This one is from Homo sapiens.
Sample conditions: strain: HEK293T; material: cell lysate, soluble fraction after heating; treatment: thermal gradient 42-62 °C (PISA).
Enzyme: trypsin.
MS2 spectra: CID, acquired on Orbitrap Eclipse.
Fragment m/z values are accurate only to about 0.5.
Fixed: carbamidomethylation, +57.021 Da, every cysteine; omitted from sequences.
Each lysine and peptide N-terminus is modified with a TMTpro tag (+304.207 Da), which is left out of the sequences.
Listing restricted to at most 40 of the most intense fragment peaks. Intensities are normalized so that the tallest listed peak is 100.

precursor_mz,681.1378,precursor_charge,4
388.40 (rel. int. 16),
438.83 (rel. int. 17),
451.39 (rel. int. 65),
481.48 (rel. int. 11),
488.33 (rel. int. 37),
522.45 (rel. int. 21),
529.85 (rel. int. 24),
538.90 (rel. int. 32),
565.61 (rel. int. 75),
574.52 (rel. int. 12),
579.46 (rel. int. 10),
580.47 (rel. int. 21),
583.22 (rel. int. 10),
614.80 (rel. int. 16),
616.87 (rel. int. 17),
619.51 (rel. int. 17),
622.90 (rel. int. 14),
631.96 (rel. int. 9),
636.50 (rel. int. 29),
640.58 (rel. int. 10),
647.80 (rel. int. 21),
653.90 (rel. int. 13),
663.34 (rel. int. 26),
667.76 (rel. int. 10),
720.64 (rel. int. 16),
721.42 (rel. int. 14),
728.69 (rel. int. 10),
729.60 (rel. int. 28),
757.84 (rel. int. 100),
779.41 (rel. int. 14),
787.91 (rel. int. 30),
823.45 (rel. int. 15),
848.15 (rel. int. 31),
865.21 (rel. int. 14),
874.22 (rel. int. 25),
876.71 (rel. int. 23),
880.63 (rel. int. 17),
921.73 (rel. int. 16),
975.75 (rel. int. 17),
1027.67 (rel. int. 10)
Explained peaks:
451.39 → y1
522.45 → y2
636.50 → y3
880.63 → y5
1027.67 → y6
787.91 → y8²⁺
823.45 → y9²⁺
874.22 → y10²⁺
729.60 → b4
876.71 → b5
975.75 → b6
574.52 → b8²⁺
631.96 → b9²⁺
848.15 → b10²⁺
921.73 → b11²⁺
619.51 → y3-NH3
565.61 → b8-H2O²⁺
What it could be:
  LPVDFVTADKFDENAK, 0.99
Mods: only the fixed ones
Chemical formula: C106[13C]21H200N22[15N]6O36
Theoretical neutral mass: 2720.5207 Da
Explained intensity: 48%
Bonds covered: 11 of 15
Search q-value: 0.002
Species: Homo sapiens
Measured neutral mass: 2720.522 Da
Termini: one end was not made by the enzyme
Order not fixed by the main ion series: L1-D4, D12-E13